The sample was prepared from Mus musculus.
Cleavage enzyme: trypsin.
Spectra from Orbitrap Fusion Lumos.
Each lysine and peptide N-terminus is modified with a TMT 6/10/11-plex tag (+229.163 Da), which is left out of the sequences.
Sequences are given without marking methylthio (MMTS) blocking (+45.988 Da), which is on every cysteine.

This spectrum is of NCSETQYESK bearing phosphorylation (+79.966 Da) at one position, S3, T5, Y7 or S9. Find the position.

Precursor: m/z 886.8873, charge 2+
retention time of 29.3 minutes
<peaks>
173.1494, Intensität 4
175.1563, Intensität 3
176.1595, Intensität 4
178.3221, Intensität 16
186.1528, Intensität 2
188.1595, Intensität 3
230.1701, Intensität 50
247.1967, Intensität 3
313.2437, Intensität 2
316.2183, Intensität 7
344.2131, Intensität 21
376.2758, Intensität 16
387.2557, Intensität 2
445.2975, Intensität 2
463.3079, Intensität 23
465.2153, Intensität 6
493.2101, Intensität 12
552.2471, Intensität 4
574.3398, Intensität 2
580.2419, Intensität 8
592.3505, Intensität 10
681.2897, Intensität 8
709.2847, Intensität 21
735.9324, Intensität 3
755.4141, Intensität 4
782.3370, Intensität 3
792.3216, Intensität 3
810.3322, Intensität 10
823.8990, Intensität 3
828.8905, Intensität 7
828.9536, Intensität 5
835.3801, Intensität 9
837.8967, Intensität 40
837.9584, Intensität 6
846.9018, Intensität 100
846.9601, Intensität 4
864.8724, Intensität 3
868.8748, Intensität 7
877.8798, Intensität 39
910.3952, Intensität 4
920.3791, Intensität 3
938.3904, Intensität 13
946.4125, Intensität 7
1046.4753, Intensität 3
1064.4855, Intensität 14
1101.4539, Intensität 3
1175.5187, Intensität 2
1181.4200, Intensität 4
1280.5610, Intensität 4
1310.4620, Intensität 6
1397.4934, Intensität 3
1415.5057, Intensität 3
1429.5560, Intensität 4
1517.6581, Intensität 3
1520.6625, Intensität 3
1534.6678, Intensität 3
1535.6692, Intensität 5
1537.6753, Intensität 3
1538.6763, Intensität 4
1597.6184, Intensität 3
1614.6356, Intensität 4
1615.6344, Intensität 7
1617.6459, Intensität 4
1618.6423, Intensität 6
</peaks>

The fragment evidence, b5+ at 810.3322, y4+ at 835.3801 and b6+ at 938.3904, agrees with Y7 but not with T5. A fit to y2+ at 463.3079, y3+ at 592.3505 and b8+ at 1310.4620 is obtained with Y7 and not with S9. When tested against b4+ at 709.2847, b6+ at 938.3904 and y6+ at 1064.4855, the placement at Y7 holds and the placement at S3 does not. The site of modification is Y7; the peptide is NCSETQY[+79.9663]ESK.

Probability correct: 99%
Peak identities: y1+ at 376.28; y2+ at 463.31; y3+ at 592.35; y4+ at 835.38; y6+ at 1064.49; y8+ at 1280.56; y9+ at 1429.56; b1+ at 344.21; b2+ at 493.21; b3+ at 580.24; b4+ at 709.28; b5+ at 810.33; b6+ at 938.39; b7+ at 1181.42; b8+ at 1310.46; b9+ at 1397.49; y2-H2O+ at 445.30; y3-H2O+ at 574.34; y5-NH3+ at 946.41; y6-H2O+ at 1046.48; y7-H2O+ at 1175.52; b5-H2O+ at 792.32; b6-H2O+ at 920.38; a1+ at 316.22; a2+ at 465.22; a3+ at 552.25; a4+ at 681.29; a5+ at 782.34; a6+ at 910.40; parent-H3PO4++ at 837.90; parent-H2O++ at 877.88; tag ion at 230.17